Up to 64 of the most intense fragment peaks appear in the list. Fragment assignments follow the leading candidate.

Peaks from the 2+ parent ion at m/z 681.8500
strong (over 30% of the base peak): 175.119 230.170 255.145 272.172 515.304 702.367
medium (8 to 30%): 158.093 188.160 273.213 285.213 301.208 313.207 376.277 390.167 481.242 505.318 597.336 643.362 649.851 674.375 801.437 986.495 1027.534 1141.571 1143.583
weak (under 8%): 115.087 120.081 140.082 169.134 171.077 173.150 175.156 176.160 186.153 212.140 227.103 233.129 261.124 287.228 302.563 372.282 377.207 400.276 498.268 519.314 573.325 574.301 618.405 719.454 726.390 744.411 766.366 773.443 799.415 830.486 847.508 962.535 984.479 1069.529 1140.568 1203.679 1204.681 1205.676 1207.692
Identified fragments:
  158.093 y1-NH3
  175.119 y1
  230.170 tag ion
  255.145 y2-NH3
  272.172 y2
  377.207 b1
  390.167 int(PYE)
  481.242 y4-NH3
  498.268 y4
  573.325 b3-CH4SO
  597.336 y5
  649.851 precursor-CH4SO^2
  702.367 b4-CH4SO
  766.366 b4
  801.437 b5-CH4SO
  986.495 y8
  1027.534 b7-CH4SO
Leading candidate: [TMT6plex]-M[Oxidation]PYEVPEPR (confidence 0.99)
Modified residues: a TMT 6/10/11-plex tag on the N-terminus and oxidation on M1
Monoisotopic mass: 1361.6852 Da
Mass error: +0.2 ppm
Protein match: Titin (Ttn, A2ASS6)
Residues: 33758-33766
Observed mass: 1361.685 Da
Residues whose order the peaks leave open: P2-E4, P6-E7
Another precursor seems to contribute: [TMT6plex]-AVDQTIEK[TMT6plex], 2+, precursor 681.41. Ions: y1 376.277, b2 400.276, y2 505.318, b3 515.304, y3 618.405, b4 643.362, y4 719.454, b5 744.411, y5 847.508, y6 962.535

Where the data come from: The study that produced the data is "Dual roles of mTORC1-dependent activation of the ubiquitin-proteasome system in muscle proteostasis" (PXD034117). The sample analysed here came from Mus musculus. Experimental condition: material: skeletal muscle. Peptides were generated by digestion with trypsin. The instrument used was Q Exactive HF.